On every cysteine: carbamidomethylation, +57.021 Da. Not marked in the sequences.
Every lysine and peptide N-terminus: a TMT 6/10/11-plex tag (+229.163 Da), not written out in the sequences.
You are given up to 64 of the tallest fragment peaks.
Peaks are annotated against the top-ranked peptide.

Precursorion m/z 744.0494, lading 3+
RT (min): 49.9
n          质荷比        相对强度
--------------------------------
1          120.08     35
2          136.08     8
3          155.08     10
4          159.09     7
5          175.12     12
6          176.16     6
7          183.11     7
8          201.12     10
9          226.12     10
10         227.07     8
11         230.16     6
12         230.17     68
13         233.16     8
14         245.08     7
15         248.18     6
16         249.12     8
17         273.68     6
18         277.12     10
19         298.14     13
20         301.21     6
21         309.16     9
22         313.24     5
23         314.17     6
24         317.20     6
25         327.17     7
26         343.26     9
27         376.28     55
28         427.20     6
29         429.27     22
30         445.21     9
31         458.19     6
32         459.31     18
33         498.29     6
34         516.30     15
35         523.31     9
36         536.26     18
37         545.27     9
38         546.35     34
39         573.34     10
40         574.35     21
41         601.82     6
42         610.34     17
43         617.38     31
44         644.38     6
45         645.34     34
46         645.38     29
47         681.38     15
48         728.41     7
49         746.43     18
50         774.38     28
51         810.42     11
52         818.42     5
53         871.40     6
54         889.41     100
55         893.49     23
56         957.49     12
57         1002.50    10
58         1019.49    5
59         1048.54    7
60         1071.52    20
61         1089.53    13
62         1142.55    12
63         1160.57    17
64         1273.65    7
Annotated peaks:
| m/z | ion |
|---|---|
| 120.08 | imm(F) |
| 183.11 | internal LS-H2O |
| 201.12 | internal LS |
| 227.07 | internal ED-H2O |
| 230.17 | cleaved tag |
| 245.08 | internal ED |
| 249.12 | internal FE-CO |
| 277.12 | internal FE |
| 301.21 | b1 |
| 376.28 | y1 |
| 429.27 | b2 |
| 459.31 | y2-CH4SO |
| 498.29 | b3-H2O |
| 516.30 | b3 |
| 523.31 | y2 |
| 546.35 | y3-CH4SO |
| 610.34 | y3 |
| 617.38 | y4-CH4SO |
| 645.34 | b4 |
| 681.38 | y4 |
| 746.43 | y5-CH4SO |
| 774.38 | b5 |
| 810.42 | y5 |
| 871.40 | b6-H2O |
| 889.41 | b6 |
| 893.49 | y6-CH4SO |
| 957.49 | y6 |
| 1002.50 | b7 |
| 1071.52 | b8-H2O |
| 1089.53 | b8 |
| 1142.55 | b9-H2O |
| 1160.57 | b9 |
| 1273.65 | b10 |
Possible identities:
#1 AQSEEDLSALFEASM(+15.99)K: confident, 99%
PTMs: oxidation on M15
Elemental formula: C90[13C]8H158N20[15N]2O34S
Matched intensity: 71%
From protein: Hydroxyacid-oxoacid transhydrogenase, mitochondrial (Adhfe1, Q4QQW3)
Neutral mass: 2229.126 Da
Order taken from the database: none

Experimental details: Sampled organism(s): Rattus norvegicus. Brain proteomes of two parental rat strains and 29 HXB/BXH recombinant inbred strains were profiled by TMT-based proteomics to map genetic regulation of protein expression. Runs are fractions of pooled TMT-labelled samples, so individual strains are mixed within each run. Conditions of this sample: material: whole brain. Proteins were subjected to digestion with trypsin. Setup: Orbitrap Fusion, HCD.